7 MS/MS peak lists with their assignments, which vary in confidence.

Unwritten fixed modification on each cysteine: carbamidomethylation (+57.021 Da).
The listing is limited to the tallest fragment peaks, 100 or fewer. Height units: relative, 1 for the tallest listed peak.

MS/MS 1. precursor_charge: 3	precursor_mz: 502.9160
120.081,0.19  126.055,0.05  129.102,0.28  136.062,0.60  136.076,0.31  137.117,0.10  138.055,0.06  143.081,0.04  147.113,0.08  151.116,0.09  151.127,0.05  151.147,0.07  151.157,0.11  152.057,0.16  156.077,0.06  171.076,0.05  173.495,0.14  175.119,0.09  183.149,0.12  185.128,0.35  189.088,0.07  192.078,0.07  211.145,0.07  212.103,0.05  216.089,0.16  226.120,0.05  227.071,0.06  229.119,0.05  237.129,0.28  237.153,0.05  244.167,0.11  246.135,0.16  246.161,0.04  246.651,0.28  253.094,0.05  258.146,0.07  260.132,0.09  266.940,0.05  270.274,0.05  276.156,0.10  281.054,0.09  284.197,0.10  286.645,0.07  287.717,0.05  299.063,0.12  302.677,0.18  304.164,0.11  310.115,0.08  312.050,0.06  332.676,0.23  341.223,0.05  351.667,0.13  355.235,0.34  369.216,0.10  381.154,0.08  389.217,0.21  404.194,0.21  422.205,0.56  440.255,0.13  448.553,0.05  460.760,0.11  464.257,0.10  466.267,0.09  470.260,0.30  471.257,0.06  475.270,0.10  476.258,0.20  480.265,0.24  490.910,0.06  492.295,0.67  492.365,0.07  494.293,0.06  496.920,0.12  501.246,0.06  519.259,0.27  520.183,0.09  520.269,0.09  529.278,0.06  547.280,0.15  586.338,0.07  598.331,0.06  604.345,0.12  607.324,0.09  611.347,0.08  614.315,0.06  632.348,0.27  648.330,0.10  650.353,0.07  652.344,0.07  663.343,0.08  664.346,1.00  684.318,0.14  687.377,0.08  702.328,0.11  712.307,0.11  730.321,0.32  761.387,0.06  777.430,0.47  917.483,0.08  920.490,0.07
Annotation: 185.128 (y1), 284.197 (y2), 355.235 (y3), 492.295 (y4), 246.651 (y4(2+)), 607.324 (y5), 304.164 (y5(2+)), 664.346 (y6), 332.676 (y6(2+)), 777.430 (y7), 389.217 (y7(2+)), 494.293 (y9(2+)), 520.183 (b4), 730.321 (b6), 422.205 (b7(2+)), 475.270 (y4-NH3), 519.259 (b5-H3PO4), 260.132 (b5-H3PO4(2+)), 632.348 (b6-H3PO4), 712.307 (b6-H2O), 917.483 (b9-H3PO4), 702.328 (a6), 470.260 (precursor-H3PO4(3+)), 496.920 (precursor-H2O(3+)), 183.149 (PL-CO internal), 211.145 (PL internal), 253.094 (DH internal), 310.115 (GDH internal), 381.154 (GDHA internal), 520.269 (b5-H3PO4 iso1)
Candidates: {"ER(+10.01)GS(+79.97)PLLGDHAVR(+10.01)": "99%"}

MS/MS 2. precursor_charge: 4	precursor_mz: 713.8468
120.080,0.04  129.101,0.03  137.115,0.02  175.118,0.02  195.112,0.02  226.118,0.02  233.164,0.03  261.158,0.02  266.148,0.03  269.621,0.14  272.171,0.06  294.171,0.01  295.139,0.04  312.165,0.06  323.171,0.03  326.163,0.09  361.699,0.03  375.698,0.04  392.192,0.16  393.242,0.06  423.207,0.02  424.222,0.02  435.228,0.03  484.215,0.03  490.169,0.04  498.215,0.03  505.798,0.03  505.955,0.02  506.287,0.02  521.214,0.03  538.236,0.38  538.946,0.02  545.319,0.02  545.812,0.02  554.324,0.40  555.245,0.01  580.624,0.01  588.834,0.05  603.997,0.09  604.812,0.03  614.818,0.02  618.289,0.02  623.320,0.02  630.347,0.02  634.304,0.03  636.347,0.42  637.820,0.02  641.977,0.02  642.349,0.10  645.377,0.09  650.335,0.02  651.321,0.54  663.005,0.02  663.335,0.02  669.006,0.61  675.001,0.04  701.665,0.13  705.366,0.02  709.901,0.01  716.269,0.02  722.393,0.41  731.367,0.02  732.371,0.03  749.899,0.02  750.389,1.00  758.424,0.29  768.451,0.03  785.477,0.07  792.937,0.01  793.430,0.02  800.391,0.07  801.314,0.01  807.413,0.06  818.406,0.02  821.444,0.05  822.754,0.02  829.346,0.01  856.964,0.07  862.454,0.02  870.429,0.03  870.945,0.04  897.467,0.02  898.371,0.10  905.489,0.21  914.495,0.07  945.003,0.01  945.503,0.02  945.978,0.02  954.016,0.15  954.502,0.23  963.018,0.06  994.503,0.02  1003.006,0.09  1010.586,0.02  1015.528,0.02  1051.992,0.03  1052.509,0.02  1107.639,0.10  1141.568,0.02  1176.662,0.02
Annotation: 175.118 (y1), 272.171 (y2), 785.477 (y6), 393.242 (y6(2+)), 1010.586 (y8), 505.798 (y8(2+)), 1107.639 (y9), 554.324 (y9(2+)), 637.820 (y10(2+)), 807.413 (y13(2+)), 1051.992 (y18(2+)), 701.665 (y18(3+)), 294.171 (b2), 423.207 (b3), 538.236 (b4), 269.621 (b4(2+)), 651.321 (b5), 326.163 (b5(2+)), 750.389 (b6), 375.698 (b6(2+)), 424.222 (b7(2+)), 1015.528 (b9), 768.451 (y6-NH3), 545.812 (y9-NH3(2+)), 1176.662 (y10-H3PO4), 588.834 (y10-H3PO4(2+)), 645.377 (y11-H3PO4(2+)), 709.901 (y12-H3PO4(2+)), 758.424 (y13-H3PO4(2+)), 870.429 (y15-H3PO4(2+)), 1003.006 (y18-H3PO4(2+)), 521.214 (b4-NH3), 732.371 (b6-H2O), 1141.568 (b11-H3PO4), 623.320 (a5), 722.393 (a6), 195.112 (PP internal), 226.118 (PQ internal), 233.164 (LF-CO internal), 261.158 (LF internal), 266.148 (PPA internal), 323.171 (PPQ internal), 490.169 (S(+79.97)PPQ internal), 120.080 (immonium F), 870.945 (y15-H3PO4(2+) iso1), 1052.509 (y18(2+) iso1)
Candidates: {"RHEDLVPPAGS(+79.97)PELS(+79.97)PPQPLFRPR": "99%"}

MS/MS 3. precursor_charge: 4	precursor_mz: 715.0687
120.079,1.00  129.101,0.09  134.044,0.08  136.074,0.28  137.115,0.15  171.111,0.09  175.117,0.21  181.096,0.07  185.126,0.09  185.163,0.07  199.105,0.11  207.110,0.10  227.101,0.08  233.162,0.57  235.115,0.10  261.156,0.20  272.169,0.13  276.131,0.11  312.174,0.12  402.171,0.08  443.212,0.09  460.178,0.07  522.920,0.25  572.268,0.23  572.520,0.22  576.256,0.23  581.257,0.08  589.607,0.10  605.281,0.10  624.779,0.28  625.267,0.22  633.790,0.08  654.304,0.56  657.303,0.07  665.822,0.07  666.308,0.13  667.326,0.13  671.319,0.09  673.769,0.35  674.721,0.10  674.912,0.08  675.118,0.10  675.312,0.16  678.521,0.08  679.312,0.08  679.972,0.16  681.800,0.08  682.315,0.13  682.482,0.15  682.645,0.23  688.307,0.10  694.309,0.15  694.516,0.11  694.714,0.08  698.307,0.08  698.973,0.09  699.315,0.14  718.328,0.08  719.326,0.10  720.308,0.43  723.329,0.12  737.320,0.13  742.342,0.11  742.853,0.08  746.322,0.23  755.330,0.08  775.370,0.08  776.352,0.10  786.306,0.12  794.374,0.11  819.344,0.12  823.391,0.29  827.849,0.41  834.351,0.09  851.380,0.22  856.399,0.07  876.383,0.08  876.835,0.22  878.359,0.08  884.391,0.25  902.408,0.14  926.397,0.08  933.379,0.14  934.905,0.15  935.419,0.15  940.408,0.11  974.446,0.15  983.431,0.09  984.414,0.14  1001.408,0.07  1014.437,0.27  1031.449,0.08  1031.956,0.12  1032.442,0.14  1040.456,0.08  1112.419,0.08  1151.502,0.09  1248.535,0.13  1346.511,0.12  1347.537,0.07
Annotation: 175.117 (y1), 312.174 (y2), 443.212 (y3), 654.304 (y5), 1112.419 (y8), 673.769 (y10(2+)), 876.835 (y13(2+)), 933.379 (y14(2+)), 261.156 (b2), 794.374 (b8), 723.329 (y6-H3PO4), 851.380 (y7-H3PO4), 1014.437 (y8-H3PO4), 1151.502 (y9-H3PO4), 576.256 (y9-H3PO4(2+)), 624.779 (y10-H3PO4(2+)), 681.800 (y11-H3PO4(2+)), 746.322 (y12-H3PO4(2+)), 786.306 (y12-H2O(2+)), 827.849 (y13-H3PO4(2+)), 884.391 (y14-H3PO4(2+)), 934.905 (y15-H3PO4(2+)), 1040.456 (y18-H3PO4(2+)), 233.162 (a2), 171.111 (PT-CO internal), 181.096 (PT-H2O internal), 199.105 (PT internal), 235.115 (PH internal), 276.131 (FQ internal), 718.328 (PTLYEN internal), 120.079 (immonium F), 136.074 (immonium Y), 935.419 (y15-H3PO4(2+) iso1)
Candidates: {"IFQGSFGGPTLYENPHYQS(+79.97)PNMHR": "99%"}

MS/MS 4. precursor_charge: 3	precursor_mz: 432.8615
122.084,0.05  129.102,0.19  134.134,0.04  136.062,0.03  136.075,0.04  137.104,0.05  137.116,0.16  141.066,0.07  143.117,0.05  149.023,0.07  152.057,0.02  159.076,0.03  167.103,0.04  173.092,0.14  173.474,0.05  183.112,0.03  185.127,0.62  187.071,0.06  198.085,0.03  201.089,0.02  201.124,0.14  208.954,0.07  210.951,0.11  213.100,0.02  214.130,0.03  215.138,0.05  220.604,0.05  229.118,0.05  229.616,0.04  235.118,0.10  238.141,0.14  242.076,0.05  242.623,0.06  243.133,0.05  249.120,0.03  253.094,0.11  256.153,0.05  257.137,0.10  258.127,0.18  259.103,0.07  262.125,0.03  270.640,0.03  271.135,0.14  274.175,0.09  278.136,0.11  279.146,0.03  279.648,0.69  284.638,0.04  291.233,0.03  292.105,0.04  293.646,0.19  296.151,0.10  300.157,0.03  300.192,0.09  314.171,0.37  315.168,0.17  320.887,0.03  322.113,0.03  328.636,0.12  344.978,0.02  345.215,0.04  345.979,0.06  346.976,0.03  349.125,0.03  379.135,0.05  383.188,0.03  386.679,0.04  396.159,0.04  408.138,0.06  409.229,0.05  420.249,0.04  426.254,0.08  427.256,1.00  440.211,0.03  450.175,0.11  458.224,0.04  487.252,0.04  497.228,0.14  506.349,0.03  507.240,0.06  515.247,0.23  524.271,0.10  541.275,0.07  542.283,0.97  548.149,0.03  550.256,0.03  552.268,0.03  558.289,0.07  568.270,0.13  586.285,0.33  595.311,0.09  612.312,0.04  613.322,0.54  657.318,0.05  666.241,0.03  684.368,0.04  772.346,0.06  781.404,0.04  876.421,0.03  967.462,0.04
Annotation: 185.127 (y1), 314.171 (y2), 427.256 (y3), 214.130 (y3(2+)), 542.283 (y4), 613.322 (y5), 684.368 (y6), 274.175 (b2), 524.271 (y4-H2O), 595.311 (y5-H2O), 458.224 (b4-H3PO4), 229.616 (b4-H3PO4(2+)), 515.247 (b5-H3PO4), 258.127 (b5-H3PO4(2+)), 586.285 (b6-H3PO4), 666.241 (b6-H2O), 293.646 (b6-H3PO4(2+)), 657.318 (b7-H3PO4), 772.346 (b8-H3PO4), 386.679 (b8-H3PO4(2+)), 159.076 (AD-CO internal), 187.071 (AD internal), 201.124 (DL-CO internal), 215.138 (LE-CO internal), 229.118 (DL internal), 243.133 (LE internal), 253.094 (HD internal), 300.157 (ADL internal), 315.168 (y2 iso1)
Candidates: {"K(+8.01)HDS(+79.97)GAADLER(+10.01)": "99%"}

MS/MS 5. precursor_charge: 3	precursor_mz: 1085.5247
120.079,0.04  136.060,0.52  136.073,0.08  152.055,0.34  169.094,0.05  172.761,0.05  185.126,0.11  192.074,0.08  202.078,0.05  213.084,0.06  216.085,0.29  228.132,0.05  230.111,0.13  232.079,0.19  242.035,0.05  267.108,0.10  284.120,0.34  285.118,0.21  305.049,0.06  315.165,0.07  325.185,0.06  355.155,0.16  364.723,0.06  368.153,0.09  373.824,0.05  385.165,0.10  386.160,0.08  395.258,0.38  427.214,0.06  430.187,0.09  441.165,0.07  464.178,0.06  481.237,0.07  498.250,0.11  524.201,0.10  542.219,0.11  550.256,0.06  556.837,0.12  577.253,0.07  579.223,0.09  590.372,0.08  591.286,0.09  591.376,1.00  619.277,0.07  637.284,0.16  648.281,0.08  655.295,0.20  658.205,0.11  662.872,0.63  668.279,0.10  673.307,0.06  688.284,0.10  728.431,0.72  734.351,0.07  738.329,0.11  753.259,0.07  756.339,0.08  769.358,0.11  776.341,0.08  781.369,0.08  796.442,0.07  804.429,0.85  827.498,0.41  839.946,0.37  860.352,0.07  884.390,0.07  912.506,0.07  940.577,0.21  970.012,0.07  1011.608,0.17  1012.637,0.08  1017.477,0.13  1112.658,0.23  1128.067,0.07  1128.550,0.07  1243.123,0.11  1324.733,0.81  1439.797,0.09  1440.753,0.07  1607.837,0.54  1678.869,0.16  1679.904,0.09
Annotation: 185.126 (y1), 395.258 (y3), 591.376 (y5), 728.431 (y6), 364.723 (y6(2+)), 827.498 (y7), 940.577 (y8), 1011.608 (y9), 1112.658 (y10), 556.837 (y10(2+)), 1324.733 (y12), 662.872 (y12(2+)), 1607.837 (y15), 804.429 (y15(2+)), 1678.869 (y16), 839.946 (y16(2+)), 1128.067 (y21(2+)), 658.205 (b6), 673.307 (b7-H3PO4), 753.259 (b7-H2O), 169.094 (AP internal), 202.078 (SN internal), 213.084 (DP internal), 228.132 (NI internal), 230.111 (QT internal), 284.120 (PAD internal), 315.165 (SNI internal), 355.155 (APAD internal), 385.165 (PDTA internal), 430.187 (DSNI internal), 498.250 (PDTAI internal), 120.079 (immonium F), 1128.550 (y21(2+) iso1)
Candidates: {"SSSS(+79.97)QTLTQFDSNIAPADPDTAIVHPVPIR(+10.01)": "35%", "SS(+79.97)SSQTLTQFDSNIAPADPDTAIVHPVPIR(+10.01)": "20%", "SSS(+79.97)SQTLTQFDSNIAPADPDTAIVHPVPIR(+10.01)": "20%", "S(+79.97)SSSQTLTQFDSNIAPADPDTAIVHPVPIR(+10.01)": "15%"}

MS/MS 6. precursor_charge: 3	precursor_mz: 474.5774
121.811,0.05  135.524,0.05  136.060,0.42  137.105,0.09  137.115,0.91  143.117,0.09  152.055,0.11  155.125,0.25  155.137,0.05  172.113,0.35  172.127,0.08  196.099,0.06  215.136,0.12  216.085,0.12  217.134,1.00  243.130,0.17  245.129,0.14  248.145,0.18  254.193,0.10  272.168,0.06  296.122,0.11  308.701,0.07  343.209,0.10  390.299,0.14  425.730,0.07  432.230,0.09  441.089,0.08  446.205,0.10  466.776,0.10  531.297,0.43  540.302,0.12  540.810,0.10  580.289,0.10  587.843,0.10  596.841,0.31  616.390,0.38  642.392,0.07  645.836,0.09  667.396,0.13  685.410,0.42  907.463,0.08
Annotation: 155.125 (y1), 254.193 (y2), 390.299 (y3), 616.390 (y5), 308.701 (y5(2+)), 645.836 (y10(2+)), 245.129 (b2), 137.115 (y1-H2O), 685.410 (y6-H3PO4), 343.209 (y6-H3PO4(2+)), 540.302 (y9-H3PO4(2+)), 580.289 (y9-H2O(2+)), 596.841 (y10-H3PO4(2+)), 217.134 (a2), 215.136 (LE-CO internal), 243.130 (LE internal), 540.810 (y9-H3PO4(2+) iso1)
Candidates: {"MLEEK(+8.01)S(+79.97)PEK(+8.01)VK(+8.01)": "99%"}

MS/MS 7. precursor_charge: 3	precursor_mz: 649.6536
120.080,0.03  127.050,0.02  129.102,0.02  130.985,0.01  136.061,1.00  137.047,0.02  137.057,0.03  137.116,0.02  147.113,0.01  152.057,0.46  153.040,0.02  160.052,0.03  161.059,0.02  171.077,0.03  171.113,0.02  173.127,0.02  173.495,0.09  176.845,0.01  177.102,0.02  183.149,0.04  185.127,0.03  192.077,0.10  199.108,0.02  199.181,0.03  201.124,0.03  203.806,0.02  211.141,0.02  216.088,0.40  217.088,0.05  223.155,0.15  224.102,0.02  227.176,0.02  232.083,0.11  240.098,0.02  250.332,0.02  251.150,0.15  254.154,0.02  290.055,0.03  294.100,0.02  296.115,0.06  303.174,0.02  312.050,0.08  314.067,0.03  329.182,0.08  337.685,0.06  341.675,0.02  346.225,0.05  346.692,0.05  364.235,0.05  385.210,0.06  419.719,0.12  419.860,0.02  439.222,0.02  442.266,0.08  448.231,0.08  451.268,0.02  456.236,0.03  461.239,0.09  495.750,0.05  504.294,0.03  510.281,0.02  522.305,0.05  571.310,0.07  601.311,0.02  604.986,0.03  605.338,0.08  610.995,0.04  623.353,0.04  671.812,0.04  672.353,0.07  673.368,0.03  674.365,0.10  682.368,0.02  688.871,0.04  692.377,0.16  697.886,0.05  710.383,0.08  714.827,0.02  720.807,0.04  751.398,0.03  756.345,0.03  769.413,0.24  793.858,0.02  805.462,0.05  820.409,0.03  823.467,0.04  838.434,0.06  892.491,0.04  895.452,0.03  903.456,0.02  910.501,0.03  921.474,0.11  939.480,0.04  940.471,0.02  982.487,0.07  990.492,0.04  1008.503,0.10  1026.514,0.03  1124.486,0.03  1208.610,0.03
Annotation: 185.127 (y1), 329.182 (y3), 442.266 (y4), 571.310 (y5), 672.353 (y6), 769.413 (y7), 385.210 (y7(2+)), 1124.486 (y10), 251.150 (b2), 364.235 (b3), 451.268 (b4), 522.305 (b5), 623.353 (b6), 710.383 (b7), 823.467 (b8), 910.501 (b9), 254.154 (y2-H2O), 751.398 (y7-H2O), 838.434 (y8-H3PO4), 419.719 (y8-H3PO4(2+)), 939.480 (y9-H3PO4), 1026.514 (y10-H3PO4), 346.225 (b3-H2O), 504.294 (b5-H2O), 605.338 (b6-H2O), 303.174 (b6-H2O(2+)), 692.377 (b7-H2O), 346.692 (b7-H2O(2+)), 805.462 (b8-H2O), 892.491 (b9-H2O), 223.155 (a2), 673.368 (y6 iso1), 940.471 (y9-H3PO4 iso1)
Candidates: {"HIISATSLSTS(+79.97)PTELGSR(+10.01)": "95%"}

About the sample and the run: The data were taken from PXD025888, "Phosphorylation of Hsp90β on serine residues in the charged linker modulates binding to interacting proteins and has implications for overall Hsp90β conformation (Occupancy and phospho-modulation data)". Species sampled: Homo sapiens. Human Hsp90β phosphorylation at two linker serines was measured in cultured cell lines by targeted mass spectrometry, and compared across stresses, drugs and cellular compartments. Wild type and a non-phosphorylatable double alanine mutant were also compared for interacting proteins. Run on Orbitrap Fusion.